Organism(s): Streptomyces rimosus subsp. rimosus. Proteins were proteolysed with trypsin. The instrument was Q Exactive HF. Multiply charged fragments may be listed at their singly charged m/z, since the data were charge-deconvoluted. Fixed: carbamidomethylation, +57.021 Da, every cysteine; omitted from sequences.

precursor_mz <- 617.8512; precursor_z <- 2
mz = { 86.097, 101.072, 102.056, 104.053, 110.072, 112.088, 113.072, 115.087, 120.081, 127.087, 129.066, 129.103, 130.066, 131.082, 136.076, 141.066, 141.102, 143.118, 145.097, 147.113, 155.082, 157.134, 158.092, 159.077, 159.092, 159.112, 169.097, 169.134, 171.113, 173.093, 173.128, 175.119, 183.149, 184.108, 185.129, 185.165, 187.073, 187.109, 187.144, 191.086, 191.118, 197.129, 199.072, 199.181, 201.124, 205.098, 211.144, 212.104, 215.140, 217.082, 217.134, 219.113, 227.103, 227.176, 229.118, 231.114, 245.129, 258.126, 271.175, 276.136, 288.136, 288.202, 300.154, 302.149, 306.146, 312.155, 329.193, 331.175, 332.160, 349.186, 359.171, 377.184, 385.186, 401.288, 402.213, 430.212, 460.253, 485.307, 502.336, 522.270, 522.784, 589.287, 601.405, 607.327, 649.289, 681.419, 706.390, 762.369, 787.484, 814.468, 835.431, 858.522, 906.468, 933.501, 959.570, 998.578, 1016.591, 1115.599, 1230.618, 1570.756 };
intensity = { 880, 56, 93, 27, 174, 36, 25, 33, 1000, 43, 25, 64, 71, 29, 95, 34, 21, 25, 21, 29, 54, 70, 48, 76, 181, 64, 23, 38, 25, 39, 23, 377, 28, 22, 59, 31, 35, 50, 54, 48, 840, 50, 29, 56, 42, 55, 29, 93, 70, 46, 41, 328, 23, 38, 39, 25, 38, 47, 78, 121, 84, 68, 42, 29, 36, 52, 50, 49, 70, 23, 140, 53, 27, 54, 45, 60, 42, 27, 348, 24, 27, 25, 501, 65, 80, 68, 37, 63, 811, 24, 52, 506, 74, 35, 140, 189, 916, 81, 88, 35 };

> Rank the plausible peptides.
AFGTAWVTLLR
Certainty: 0.99

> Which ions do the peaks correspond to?
* 120.081 = Imm-F
* 1016.591 = y9+
* 86.097 = Imm-L/I
* 191.118 = a2+
* 787.484 = y6+
* 858.522 = y7+
* 601.405 = y5+
* 175.119 = y1+
* 502.336 = y4+
* 219.113 = b2+
* 998.578 = y9-H2O+
* 159.092 = Imm-W
* 359.171 = b4-H2O+
* 959.570 = y8+
* 276.136 = b3+
* 288.136 = int FGT-H2O
* 271.175 = y2-NH3+
* 159.077 = int GT
* 215.140 = int TL
* 288.202 = y2+
* 430.212 = b5-H2O+
* 199.181 = int LL-CO
* 205.098 = int FG
* 401.288 = y3+
* 155.082 = int TA-H2O
* 187.144 = int TL-CO
* 377.184 = b4+
* 197.129 = int TL-H2O
* 158.092 = y1-NH3+
* 258.126 = b3-H2O+
* 201.124 = int VT
* 173.093 = int TA
* 227.176 = int LL
* 306.146 = int FGT
* 112.088 = Imm-R-NH3
* 141.066 = int GT-H2O
* 131.082 = int GT-CO
* 485.307 = y4-NH3+
* 173.128 = int VT-CO
* 349.186 = a4+
* 145.097 = int TA-CO

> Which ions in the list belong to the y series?
y1, y2, y3, y4, y5, y6, y7, y8 and y9.

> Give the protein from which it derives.
Glutamine ABC transporter permease protein GlnM (glnM2, A0ABY3YXV8), residues 49 to 59.

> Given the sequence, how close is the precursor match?
That is an error of +0.7 ppm, since the calculated m/z is 617.8508.

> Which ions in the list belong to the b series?
b2, b3 and b4.